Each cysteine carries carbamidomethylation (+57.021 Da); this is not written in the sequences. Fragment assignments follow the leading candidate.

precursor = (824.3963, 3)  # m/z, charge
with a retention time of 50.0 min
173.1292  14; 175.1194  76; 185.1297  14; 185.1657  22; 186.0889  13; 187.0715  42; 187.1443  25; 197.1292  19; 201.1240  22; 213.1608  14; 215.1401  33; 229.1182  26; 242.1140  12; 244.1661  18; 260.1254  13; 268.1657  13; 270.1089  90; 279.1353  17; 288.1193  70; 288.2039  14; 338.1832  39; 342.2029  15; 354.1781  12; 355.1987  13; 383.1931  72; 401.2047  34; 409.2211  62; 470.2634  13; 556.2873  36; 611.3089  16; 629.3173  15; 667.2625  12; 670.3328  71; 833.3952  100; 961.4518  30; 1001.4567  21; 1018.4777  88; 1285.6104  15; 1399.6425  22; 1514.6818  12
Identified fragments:
* 833.3952 = y6
* 270.1089 = b3-H2O
* 1018.4777 = y8
* 175.1194 = y1
* 383.1931 = b4-H2O
* 670.3328 = y5
* 288.1193 = b3
* 409.2211 = y3
* 187.0715 = b2
* 338.1832 = y2
* 556.2873 = y4
* 401.2047 = b4
* 215.1401 = internal TI
* 961.4518 = y7
* 229.1182 = internal VE
* 187.1443 = internal TI-CO
* 185.1657 = internal IV-CO
* 1399.6425 = y12
* 201.1240 = internal VE-CO
* 1001.4567 = y8-NH3
* 197.1292 = internal TI-H2O
* 611.3089 = b6-H2O
* 342.2029 = internal IVE
* 1285.6104 = y11
* 629.3173 = b6
* 213.1608 = internal IV
* 260.1254 = a3
* 186.0889 = internal GQ
* 1514.6818 = y13
Plausible peptides:
1. DATIVELTNDND[-18.0106]GLGQYNFAYR (confidence 80%)
2. DATIVELTND[-18.0106]NDGLGQYNFAYR (confidence 5%)

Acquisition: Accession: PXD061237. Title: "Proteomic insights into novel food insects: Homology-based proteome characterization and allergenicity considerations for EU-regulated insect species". Sample conditions: material: dried whole insect powder. Proteins were cut into peptides with trypsin. Measured on Q Exactive HF.